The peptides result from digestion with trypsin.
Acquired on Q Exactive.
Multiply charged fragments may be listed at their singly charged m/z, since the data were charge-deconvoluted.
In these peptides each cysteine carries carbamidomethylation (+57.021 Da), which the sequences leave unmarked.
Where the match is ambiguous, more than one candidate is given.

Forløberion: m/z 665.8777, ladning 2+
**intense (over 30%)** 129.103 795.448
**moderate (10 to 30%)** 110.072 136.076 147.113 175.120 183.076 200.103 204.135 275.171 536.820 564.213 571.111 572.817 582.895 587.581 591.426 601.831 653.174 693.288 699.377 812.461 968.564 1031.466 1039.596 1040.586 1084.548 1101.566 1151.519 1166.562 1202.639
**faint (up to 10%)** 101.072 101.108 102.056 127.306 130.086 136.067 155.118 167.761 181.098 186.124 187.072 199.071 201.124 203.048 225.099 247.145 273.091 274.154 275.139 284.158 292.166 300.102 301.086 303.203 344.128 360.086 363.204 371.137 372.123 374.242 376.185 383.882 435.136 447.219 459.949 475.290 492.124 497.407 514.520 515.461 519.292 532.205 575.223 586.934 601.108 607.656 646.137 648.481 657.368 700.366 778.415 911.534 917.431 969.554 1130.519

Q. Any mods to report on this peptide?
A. No.

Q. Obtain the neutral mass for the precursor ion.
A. 1329.741 Da, calculated as (m/z − 1.00728) × 2.

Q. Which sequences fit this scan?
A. KYAGVISHTVGAK
Assignment confidence: 0.98
Runners-up: none found

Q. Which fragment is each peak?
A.
mz,ion
101.11,a1
110.07,imm. H
129.10,y1-H2O
130.09,y1-NH3
136.08,imm. Y
147.11,y1
201.12,y2-NH3
274.15,b2-H2O
275.14,b2-NH3
275.17,y3
292.17,b2
363.20,b3
374.24,y4
475.29,y5
519.29,b5
601.83,y12 2+
657.37,parent-NH3 2+
699.38,y7
795.45,y8-NH3
812.46,y8
911.53,y9
968.56,y10
1039.60,y11
1202.64,y12